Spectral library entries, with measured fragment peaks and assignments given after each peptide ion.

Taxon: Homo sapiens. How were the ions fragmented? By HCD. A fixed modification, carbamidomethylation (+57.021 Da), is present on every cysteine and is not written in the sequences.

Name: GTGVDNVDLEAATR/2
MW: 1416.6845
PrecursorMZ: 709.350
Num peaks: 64
120.081 4
129.102 17
143.118 7
147.113 3
159.077 3 b2
171.113 4
175.119 16 y1
185.092 3
198.087 15 b3-18
201.123 14 internal DL-28
216.098 8 b3
229.118 8 internal DL
244.092 7
269.162 8
272.171 3
276.161 4
287.171 17 a4
304.161 7
315.167 4 b4
347.204 4 y3
418.241 16 y4
499.216 4
504.266 8
509.197 7
527.204 13 b6-17
530.726 15
547.284 20 y5
586.278 5
602.292 15
615.315 4
620.297 3
626.281 9 b7-17
633.315 4
652.834 8
660.367 23 y6
691.334 4
691.798 3
699.373 9
700.843 3 precursor-17^2
701.339 4 precursor-17^2 isotope
701.821 3
746.398 4
775.393 100 y7
804.419 4
815.465 4
834.471 9
874.459 26 y8
875.481 15
876.462 5
933.440 9
976.519 7
982.456 4 b10-18
988.501 26 y9
993.450 11
994.441 3
1103.531 75 y10
1105.522 9
1171.554 4
1202.587 4 y11
1227.577 13
1228.575 16
1259.621 10 y12
1298.624 4
1299.630 9
Certainty: 99%